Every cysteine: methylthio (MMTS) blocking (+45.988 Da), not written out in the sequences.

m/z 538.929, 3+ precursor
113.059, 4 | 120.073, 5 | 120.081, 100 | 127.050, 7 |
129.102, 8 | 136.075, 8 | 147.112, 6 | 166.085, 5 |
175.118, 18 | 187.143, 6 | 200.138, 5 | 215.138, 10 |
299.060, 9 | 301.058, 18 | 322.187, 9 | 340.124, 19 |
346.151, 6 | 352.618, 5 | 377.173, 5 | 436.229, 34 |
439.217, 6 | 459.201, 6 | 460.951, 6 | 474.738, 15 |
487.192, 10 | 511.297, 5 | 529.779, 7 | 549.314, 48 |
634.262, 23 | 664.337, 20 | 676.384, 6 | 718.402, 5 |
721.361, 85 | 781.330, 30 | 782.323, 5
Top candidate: SDHFFFLGDLNFR
Confidence: 0.99
Matched intensity: 71%
Cleavages seen: 10 of 12
Source protein: Phosphatidylinositol 4,5-bisphosphate 5-phosphatase INP54 (INP54, Q08227)
Annotated peaks: 175.118: y1, 322.187: y2, 436.229: y3, 549.314: y4, 664.337: y5, 721.361: y6, 340.124: b3, 487.192: b4, 634.262: b5, 781.330: b6, 459.201: a4, 120.081: immonium F

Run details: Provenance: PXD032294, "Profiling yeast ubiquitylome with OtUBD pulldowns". Species of origin: Saccharomyces cerevisiae. The protein sample was treated with trypsin for digestion. Spectrometer: Q Exactive.